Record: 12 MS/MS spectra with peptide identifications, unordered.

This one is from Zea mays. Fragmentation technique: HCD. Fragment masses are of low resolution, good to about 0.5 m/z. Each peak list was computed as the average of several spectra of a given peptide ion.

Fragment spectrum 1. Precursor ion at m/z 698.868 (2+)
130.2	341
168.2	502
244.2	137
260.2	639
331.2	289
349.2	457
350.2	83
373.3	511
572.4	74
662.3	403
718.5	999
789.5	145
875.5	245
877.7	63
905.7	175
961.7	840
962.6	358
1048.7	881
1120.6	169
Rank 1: QGYSGWMTLLLK, 0.90
Calculated monoisotopic mass: 1395.7221 Da; Order taken from the database: Q1-Y3, G5-W6, M7-L9, L11-K12
Ions assigned:
130.2	341	?
168.2	502	b2-H2O
244.2	137	?
260.2	639	y2
331.2	289	b3-H2O
349.2	457	b3
350.2	83	b3 M+1
373.3	511	y3
572.4	74	?
662.3	403	b6-NH3
718.5	999	y6
789.5	145	?
875.5	245	?
877.7	63	?
905.7	175	?
961.7	840	y8
962.6	358	y8 M+1
1048.7	881	y9
1120.6	169	b10-NH3

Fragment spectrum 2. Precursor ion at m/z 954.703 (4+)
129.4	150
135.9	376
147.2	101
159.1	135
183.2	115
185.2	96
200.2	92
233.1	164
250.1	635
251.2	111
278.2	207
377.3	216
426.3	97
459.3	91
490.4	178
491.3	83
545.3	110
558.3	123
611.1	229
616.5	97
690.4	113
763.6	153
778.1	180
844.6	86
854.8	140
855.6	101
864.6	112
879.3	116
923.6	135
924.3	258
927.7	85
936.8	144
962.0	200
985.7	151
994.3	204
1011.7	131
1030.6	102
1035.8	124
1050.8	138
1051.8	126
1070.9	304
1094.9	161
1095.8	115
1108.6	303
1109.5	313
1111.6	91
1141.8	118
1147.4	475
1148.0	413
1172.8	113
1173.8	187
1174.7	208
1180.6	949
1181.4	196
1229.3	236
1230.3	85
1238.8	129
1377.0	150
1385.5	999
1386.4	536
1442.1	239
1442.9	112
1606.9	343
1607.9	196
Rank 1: NYVDDGGNVLPSKLEDITESDWTRLENYASTGEK, 0.90
Calculated monoisotopic mass: 3814.7810 Da; Order taken from the database: N1-Y2, G6-V9, P11-S12, E15-D16, T18-D21, W22-R24, L25-E33
Ions assigned:
129.4	150	?
135.9	376	Imm-Y
147.2	101	y1
159.1	135	Imm-W
183.2	115	?
185.2	96	?
200.2	92	?
233.1	164	?
250.1	635	a2
251.2	111	?
278.2	207	b2
377.3	216	b3
426.3	97	?
459.3	91	?
490.4	178	?
491.3	83	?
545.3	110	?
558.3	123	?
611.1	229	?
616.5	97	b12 2+
690.4	113	?
763.6	153	?
778.1	180	y13 2+
844.6	86	?
854.8	140	?
855.6	101	?
864.6	112	?
879.3	116	?
923.6	135	?
924.3	258	?
927.7	85	?
936.8	144	?
962.0	200	?
985.7	151	?
994.3	204	y17 2+
1011.7	131	?
1030.6	102	b19 2+ or b10-NH3
1035.8	124	?
1050.8	138	y18 2+
1051.8	126	?
1070.9	304	y29 3+
1094.9	161	?
1095.8	115	?
1108.6	303	?
1109.5	313	?
1111.6	91	y10
1141.8	118	?
1147.4	475	y31 3+
1148.0	413	?
1172.8	113	y20 2+
1173.8	187	?
1174.7	208	?
1180.6	949	y32 3+
1181.4	196	?
1229.3	236	y21 2+
1230.3	85	?
1238.8	129	?
1377.0	150	?
1385.5	999	y24 2+
1386.4	536	?
1442.1	239	y25 2+
1442.9	112	?
1606.9	343	?
1607.9	196	?

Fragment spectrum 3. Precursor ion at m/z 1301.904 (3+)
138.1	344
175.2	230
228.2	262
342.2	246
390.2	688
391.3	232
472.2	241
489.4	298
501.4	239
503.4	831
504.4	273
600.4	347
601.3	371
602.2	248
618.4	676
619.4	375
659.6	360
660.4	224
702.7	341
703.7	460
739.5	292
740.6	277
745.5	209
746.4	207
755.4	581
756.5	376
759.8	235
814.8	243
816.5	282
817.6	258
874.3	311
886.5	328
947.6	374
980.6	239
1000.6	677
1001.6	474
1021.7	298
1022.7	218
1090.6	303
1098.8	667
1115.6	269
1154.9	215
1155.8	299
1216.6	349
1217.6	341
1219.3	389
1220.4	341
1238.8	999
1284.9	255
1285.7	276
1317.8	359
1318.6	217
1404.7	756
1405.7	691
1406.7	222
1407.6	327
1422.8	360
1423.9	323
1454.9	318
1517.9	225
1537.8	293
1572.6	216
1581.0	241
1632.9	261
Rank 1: LNNM[Oxidation]QQSFQDNMGALSSQFDNLSTTDNMHDISQR, 0.95
Calculated monoisotopic mass: 3902.6894 Da; Order taken from the database: L1-N2, S7-N11, G13-A14, S17-Q18, S32-Q33
Ions assigned:
138.1	344	?
175.2	230	y1
228.2	262	b2
342.2	246	b3
390.2	688	y3
391.3	232	y3 M+1
472.2	241	b4-NH3
489.4	298	b4
501.4	239	?
503.4	831	y4
504.4	273	y4 M+1
600.4	347	y5-H2O or b5-NH3
601.3	371	?
602.2	248	?
618.4	676	y5
619.4	375	?
659.6	360	y11 2+
660.4	224	?
702.7	341	?
703.7	460	y18 3+
739.5	292	?
740.6	277	?
745.5	209	b6
746.4	207	?
755.4	581	y6
756.5	376	?
759.8	235	y13 2+
814.8	243	?
816.5	282	y14 2+
817.6	258	?
874.3	311	y15 2+
886.5	328	y7
947.6	374	y16 2+
980.6	239	?
1000.6	677	y8
1001.6	474	y8 M+1
1021.7	298	?
1022.7	218	?
1090.6	303	?
1098.8	667	y19 2+
1115.6	269	y9
1154.9	215	y20 2+
1155.8	299	?
1216.6	349	y10
1217.6	341	?
1219.3	389	y22 2+
1220.4	341	?
1238.8	999	?
1284.9	255	y23 2+
1285.7	276	?
1317.8	359	y11
1318.6	217	?
1404.7	756	y12
1405.7	691	y12 M+1
1406.7	222	?
1407.6	327	?
1422.8	360	?
1423.9	323	?
1454.9	318	?
1517.9	225	y13
1537.8	293	?
1572.6	216	?
1581.0	241	?
1632.9	261	?

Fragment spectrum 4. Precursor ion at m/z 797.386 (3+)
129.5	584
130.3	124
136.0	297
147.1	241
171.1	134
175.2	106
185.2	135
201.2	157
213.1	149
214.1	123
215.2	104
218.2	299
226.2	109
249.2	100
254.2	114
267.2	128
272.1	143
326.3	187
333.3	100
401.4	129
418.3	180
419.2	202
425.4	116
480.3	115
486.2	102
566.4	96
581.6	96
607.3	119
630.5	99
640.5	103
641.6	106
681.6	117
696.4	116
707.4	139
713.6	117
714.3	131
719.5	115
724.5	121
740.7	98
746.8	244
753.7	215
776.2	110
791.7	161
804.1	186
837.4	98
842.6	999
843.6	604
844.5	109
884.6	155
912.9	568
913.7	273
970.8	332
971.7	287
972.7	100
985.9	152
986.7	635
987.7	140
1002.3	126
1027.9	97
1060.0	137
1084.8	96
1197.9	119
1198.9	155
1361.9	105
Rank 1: LGTM[Oxidation]FGC[Carbamidomethyl]DMYN[Deamidated]IKPDLVSIAK, 0.99
Calculated monoisotopic mass: 2389.1368 Da; Order taken from the database: L1-G2, C7-D8, N11-I12, P14-D15, L16-V17, S18-I19
Ions assigned:
129.5	584	?
130.3	124	?
136.0	297	Imm-Y
147.1	241	y1
171.1	134	b2
175.2	106	?
185.2	135	?
201.2	157	?
213.1	149	?
214.1	123	?
215.2	104	?
218.2	299	y2
226.2	109	?
249.2	100	?
254.2	114	b3-H2O
267.2	128	?
272.1	143	b3
326.3	187	?
333.3	100	?
401.4	129	?
418.3	180	y4
419.2	202	b4
425.4	116	?
480.3	115	?
486.2	102	?
566.4	96	b5
581.6	96	?
607.3	119	?
630.5	99	y6
640.5	103	?
641.6	106	?
681.6	117	y12 2+
696.4	116	?
707.4	139	y18 3+
713.6	117	?
714.3	131	?
719.5	115	?
724.5	121	?
740.7	98	?
746.8	244	y13 2+
753.7	215	?
776.2	110	?
791.7	161	prec-H2O 3+
804.1	186	?
837.4	98	?
842.6	999	y8
843.6	604	y8 M+1
844.5	109	?
884.6	155	y15 2+
912.9	568	y16 2+
913.7	273	?
970.8	332	y9
971.7	287	?
972.7	100	?
985.9	152	?
986.7	635	y17 2+
987.7	140	?
1002.3	126	?
1027.9	97	?
1060.0	137	y18 2+
1084.8	96	?
1197.9	119	?
1198.9	155	y11
1361.9	105	y12

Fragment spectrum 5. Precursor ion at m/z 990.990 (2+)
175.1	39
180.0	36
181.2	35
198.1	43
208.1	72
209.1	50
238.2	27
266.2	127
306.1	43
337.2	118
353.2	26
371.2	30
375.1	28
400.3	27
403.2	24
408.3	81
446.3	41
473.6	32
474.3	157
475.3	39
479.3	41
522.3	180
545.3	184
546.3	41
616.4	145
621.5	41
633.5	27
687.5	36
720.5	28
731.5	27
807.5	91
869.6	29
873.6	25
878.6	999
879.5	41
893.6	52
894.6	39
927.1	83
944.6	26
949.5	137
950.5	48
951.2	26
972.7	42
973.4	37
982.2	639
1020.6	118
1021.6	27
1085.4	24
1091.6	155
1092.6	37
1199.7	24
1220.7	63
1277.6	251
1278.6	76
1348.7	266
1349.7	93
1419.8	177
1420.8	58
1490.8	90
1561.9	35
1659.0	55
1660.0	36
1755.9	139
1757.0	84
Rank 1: QPPPAAAAGEAAAASSSSAAAAR, 0.99
Calculated monoisotopic mass: 1979.9661 Da; Order taken from the database: S16-A22
Ions assigned:
175.1	39	y1
180.0	36	?
181.2	35	?
198.1	43	a2
208.1	72	b2-H2O
209.1	50	?
238.2	27	?
266.2	127	?
306.1	43	?
337.2	118	?
353.2	26	?
371.2	30	y4-NH3
375.1	28	?
400.3	27	?
403.2	24	b4-NH3
408.3	81	?
446.3	41	?
473.6	32	?
474.3	157	b5-NH3
475.3	39	?
479.3	41	?
522.3	180	?
545.3	184	b6-NH3
546.3	41	?
616.4	145	b7-NH3
621.5	41	?
633.5	27	?
687.5	36	b8-NH3
720.5	28	y8
731.5	27	?
807.5	91	y9
869.6	29	y21-H2O 2+
873.6	25	b10-NH3
878.6	999	y10 or y21 2+
879.5	41	?
893.6	52	?
894.6	39	?
927.1	83	y22 2+
944.6	26	b11-NH3
949.5	137	y11
950.5	48	y11 M+1
951.2	26	?
972.7	42	?
973.4	37	?
982.2	639	prec-H2O 2+
1020.6	118	y12
1021.6	27	y12 M+1
1085.4	24	?
1091.6	155	y13
1092.6	37	y13 M+1
1199.7	24	?
1220.7	63	y14
1277.6	251	y15
1278.6	76	y15 M+1
1348.7	266	y16 or b16
1349.7	93	?
1419.8	177	y17
1420.8	58	y17 M+1
1490.8	90	y18
1561.9	35	y19
1659.0	55	y20
1660.0	36	y20 M+1
1755.9	139	y21
1757.0	84	y21 M+1

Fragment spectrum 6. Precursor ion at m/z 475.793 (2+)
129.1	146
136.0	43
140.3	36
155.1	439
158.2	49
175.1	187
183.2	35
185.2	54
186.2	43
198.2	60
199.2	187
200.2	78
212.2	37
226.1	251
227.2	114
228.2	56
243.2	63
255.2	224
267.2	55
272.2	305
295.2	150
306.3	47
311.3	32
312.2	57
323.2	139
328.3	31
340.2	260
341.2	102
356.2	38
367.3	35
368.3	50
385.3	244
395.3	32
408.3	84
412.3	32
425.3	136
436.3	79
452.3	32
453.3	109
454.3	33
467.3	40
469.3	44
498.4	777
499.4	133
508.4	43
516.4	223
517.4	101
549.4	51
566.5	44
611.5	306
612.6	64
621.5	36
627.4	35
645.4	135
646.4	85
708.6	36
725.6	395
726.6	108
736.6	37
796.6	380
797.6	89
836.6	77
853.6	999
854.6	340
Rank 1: PGANILLPR, 0.99
Calculated monoisotopic mass: 949.5709 Da; Order taken from the database: none
Ions assigned:
129.1	146	?
136.0	43	?
140.3	36	?
155.1	439	b2
158.2	49	y1-NH3
175.1	187	y1
183.2	35	?
185.2	54	?
186.2	43	?
198.2	60	a3
199.2	187	?
200.2	78	?
212.2	37	?
226.1	251	b3
227.2	114	?
228.2	56	?
243.2	63	?
255.2	224	y2-NH3
267.2	55	?
272.2	305	y2
295.2	150	?
306.3	47	y5 2+
311.3	32	?
312.2	57	a4
323.2	139	b4-NH3
328.3	31	?
340.2	260	b4
341.2	102	?
356.2	38	?
367.3	35	y3-H2O
368.3	50	y3-NH3
385.3	244	y3
395.3	32	?
408.3	84	?
412.3	32	?
425.3	136	a5
436.3	79	b5-NH3
452.3	32	?
453.3	109	b5
454.3	33	b5 M+1
467.3	40	?
469.3	44	?
498.4	777	y4
499.4	133	y4 M+1
508.4	43	?
516.4	223	?
517.4	101	?
549.4	51	b6-NH3
566.5	44	b6
611.5	306	y5
612.6	64	y5 M+1
621.5	36	?
627.4	35	?
645.4	135	?
646.4	85	?
708.6	36	?
725.6	395	y6
726.6	108	y6 M+1
736.6	37	?
796.6	380	y7
797.6	89	y7 M+1
836.6	77	y8-NH3
853.6	999	y8
854.6	340	y8 M+1

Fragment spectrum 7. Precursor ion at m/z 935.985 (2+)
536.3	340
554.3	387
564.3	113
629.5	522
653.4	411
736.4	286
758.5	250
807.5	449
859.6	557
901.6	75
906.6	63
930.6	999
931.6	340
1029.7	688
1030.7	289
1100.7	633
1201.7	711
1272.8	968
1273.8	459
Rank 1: QAQDGVATAVATEAPASRK, 0.90
Calculated monoisotopic mass: 1869.9545 Da; Order taken from the database: Q1-V6, A14-K19
Ions assigned:
536.3	340	?
554.3	387	?
564.3	113	?
629.5	522	y6
653.4	411	b7-NH3
736.4	286	?
758.5	250	y7
807.5	449	?
859.6	557	y8
901.6	75	?
906.6	63	?
930.6	999	y9
931.6	340	y9 M+1
1029.7	688	y10
1030.7	289	y10 M+1
1100.7	633	y11
1201.7	711	y12
1272.8	968	y13
1273.8	459	y13 M+1

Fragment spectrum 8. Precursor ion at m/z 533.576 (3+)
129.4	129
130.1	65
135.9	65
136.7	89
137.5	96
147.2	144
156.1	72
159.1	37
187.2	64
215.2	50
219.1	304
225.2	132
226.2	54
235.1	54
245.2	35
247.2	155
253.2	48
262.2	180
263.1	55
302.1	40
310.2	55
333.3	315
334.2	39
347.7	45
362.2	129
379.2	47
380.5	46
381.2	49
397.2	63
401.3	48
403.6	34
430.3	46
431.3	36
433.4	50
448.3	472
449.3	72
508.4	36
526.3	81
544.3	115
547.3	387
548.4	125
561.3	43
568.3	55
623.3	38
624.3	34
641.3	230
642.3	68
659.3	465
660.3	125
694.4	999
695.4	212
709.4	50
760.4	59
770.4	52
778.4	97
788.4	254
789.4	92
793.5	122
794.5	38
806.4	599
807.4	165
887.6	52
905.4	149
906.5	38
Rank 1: N[Deamidated]HGSFDFVFVDADK, 0.99
Calculated monoisotopic mass: 1597.7049 Da; Order taken from the database: N1-H2
Ions assigned:
129.4	129	?
130.1	65	y1-NH3
135.9	65	?
136.7	89	?
137.5	96	?
147.2	144	y1
156.1	72	?
159.1	37	?
187.2	64	?
215.2	50	?
219.1	304	?
225.2	132	a2
226.2	54	?
235.1	54	?
245.2	35	y2-NH3
247.2	155	?
253.2	48	b2
262.2	180	y2
263.1	55	?
302.1	40	?
310.2	55	b3
333.3	315	y3
334.2	39	?
347.7	45	y6 2+
362.2	129	?
379.2	47	b4-H2O
380.5	46	?
381.2	49	?
397.2	63	b4
401.3	48	?
403.6	34	?
430.3	46	y4-H2O
431.3	36	?
433.4	50	?
448.3	472	y4
449.3	72	y4 M+1
508.4	36	?
526.3	81	b5-H2O
544.3	115	b5
547.3	387	y5
548.4	125	y5 M+1
561.3	43	?
568.3	55	?
623.3	38	?
624.3	34	?
641.3	230	b6-H2O
642.3	68	?
659.3	465	b6
660.3	125	b6 M+1
694.4	999	y6
695.4	212	y6 M+1
709.4	50	?
760.4	59	?
770.4	52	?
778.4	97	?
788.4	254	b7-H2O
789.4	92	b7-H2O M+1
793.5	122	y7
794.5	38	y7 M+1
806.4	599	b7
807.4	165	b7 M+1
887.6	52	?
905.4	149	b8
906.5	38	b8 M+1

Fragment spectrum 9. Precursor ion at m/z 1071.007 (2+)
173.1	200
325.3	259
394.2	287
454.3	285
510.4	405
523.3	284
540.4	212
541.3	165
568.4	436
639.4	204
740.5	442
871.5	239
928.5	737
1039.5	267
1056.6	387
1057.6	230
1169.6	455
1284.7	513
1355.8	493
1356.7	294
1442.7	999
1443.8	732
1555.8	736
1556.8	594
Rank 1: NGVESVISADLQGMTEYEAK, 0.99
Calculated monoisotopic mass: 2139.9994 Da; Order taken from the database: N1-V6, Y17-K20
Ions assigned:
173.1	200	?
325.3	259	?
394.2	287	?
454.3	285	?
510.4	405	y4
523.3	284	?
540.4	212	?
541.3	165	?
568.4	436	b6-H2O
639.4	204	y5
740.5	442	y6
871.5	239	y7
928.5	737	y8
1039.5	267	y9-NH3
1056.6	387	y9
1057.6	230	y9 M+1
1169.6	455	y10
1284.7	513	y11
1355.8	493	y12
1356.7	294	y12 M+1
1442.7	999	y13
1443.8	732	y13 M+1
1555.8	736	y14
1556.8	594	y14 M+1

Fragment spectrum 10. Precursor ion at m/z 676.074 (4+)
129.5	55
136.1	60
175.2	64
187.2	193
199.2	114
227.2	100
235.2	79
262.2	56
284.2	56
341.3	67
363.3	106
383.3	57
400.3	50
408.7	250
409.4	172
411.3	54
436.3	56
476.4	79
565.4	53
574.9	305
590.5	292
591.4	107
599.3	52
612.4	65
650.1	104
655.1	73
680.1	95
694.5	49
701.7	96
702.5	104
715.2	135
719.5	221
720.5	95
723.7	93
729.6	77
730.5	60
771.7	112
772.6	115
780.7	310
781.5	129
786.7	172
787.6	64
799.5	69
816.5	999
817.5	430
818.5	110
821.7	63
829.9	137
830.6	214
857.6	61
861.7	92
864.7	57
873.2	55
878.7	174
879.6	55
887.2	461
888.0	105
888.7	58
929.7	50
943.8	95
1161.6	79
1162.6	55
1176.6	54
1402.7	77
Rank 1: NSPHYGDQYVHFNVNIPENLTSR, 0.99
Calculated monoisotopic mass: 2700.2681 Da; Order taken from the database: N1-H4, G6-V10, N13-V14
Ions assigned:
129.5	55	?
136.1	60	Imm-Y
175.2	64	y1
187.2	193	?
199.2	114	?
227.2	100	?
235.2	79	?
262.2	56	y2
284.2	56	?
341.3	67	?
363.3	106	y3
383.3	57	?
400.3	50	?
408.7	250	y7 2+
409.4	172	?
411.3	54	?
436.3	56	b4
476.4	79	y4
565.4	53	?
574.9	305	?
590.5	292	y5
591.4	107	y5 M+1
599.3	52	b5
612.4	65	?
650.1	104	b11 2+
655.1	73	?
680.1	95	?
694.5	49	?
701.7	96	?
702.5	104	y12 2+
715.2	135	?
719.5	221	y6
720.5	95	y6 M+1
723.7	93	b12 2+
729.6	77	?
730.5	60	?
771.7	112	?
772.6	115	?
780.7	310	b13 2+ or b20 3+
781.5	129	?
786.7	172	?
787.6	64	?
799.5	69	y7-NH3
816.5	999	y7
817.5	430	y7 M+1
818.5	110	?
821.7	63	?
829.9	137	b14 2+
830.6	214	?
857.6	61	?
861.7	92	?
864.7	57	?
873.2	55	?
878.7	174	?
879.6	55	?
887.2	461	b15 2+
888.0	105	?
888.7	58	?
929.7	50	?
943.8	95	b16 2+
1161.6	79	b10
1162.6	55	b10 M+1
1176.6	54	?
1402.7	77	?

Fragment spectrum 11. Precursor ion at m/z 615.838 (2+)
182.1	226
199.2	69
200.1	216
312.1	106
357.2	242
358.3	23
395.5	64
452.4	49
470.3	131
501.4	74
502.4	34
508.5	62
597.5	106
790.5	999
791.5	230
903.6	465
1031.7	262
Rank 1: QAQILESEGKK, 0.90
Calculated monoisotopic mass: 1229.6616 Da; Order taken from the database: Q1-A2, L5-K11
Ions assigned:
182.1	226	b2-H2O
199.2	69	?
200.1	216	b2
312.1	106	?
357.2	242	?
358.3	23	?
395.5	64	?
452.4	49	y8 2+
470.3	131	?
501.4	74	?
502.4	34	?
508.5	62	?
597.5	106	?
790.5	999	y7
791.5	230	y7 M+1
903.6	465	y8
1031.7	262	y9

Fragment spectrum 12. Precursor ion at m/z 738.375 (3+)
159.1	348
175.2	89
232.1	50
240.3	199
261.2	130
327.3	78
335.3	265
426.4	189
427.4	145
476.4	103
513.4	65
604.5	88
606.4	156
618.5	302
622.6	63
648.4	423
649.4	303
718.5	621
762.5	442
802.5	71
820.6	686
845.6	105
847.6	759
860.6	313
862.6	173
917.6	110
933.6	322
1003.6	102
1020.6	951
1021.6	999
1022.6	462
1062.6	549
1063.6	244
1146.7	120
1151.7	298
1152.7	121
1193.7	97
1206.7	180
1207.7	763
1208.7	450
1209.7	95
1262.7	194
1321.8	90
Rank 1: RAFTELESQMSLSDLGLTSK, 0.90
Calculated monoisotopic mass: 2212.1045 Da; Order taken from the database: R1-T4, E5-L6, S8-Q9, S13-D14, L15-L17, T18-K20
Ions assigned:
159.1	348	?
175.2	89	?
232.1	50	?
240.3	199	?
261.2	130	?
327.3	78	?
335.3	265	y3
426.4	189	?
427.4	145	?
476.4	103	b4
513.4	65	?
604.5	88	?
606.4	156	?
618.5	302	y6
622.6	63	?
648.4	423	?
649.4	303	?
718.5	621	b6
762.5	442	?
802.5	71	y8-H2O
820.6	686	y8
845.6	105	?
847.6	759	b7
860.6	313	?
862.6	173	?
917.6	110	b8-NH3
933.6	322	y9
1003.6	102	y10-NH3
1020.6	951	y10
1021.6	999	?
1022.6	462	?
1062.6	549	b9
1063.6	244	b9 M+1
1146.7	120	?
1151.7	298	y11
1152.7	121	y11 M+1
1193.7	97	b10
1206.7	180	?
1207.7	763	?
1208.7	450	?
1209.7	95	?
1262.7	194	b11-H2O or y12-NH3
1321.8	90	?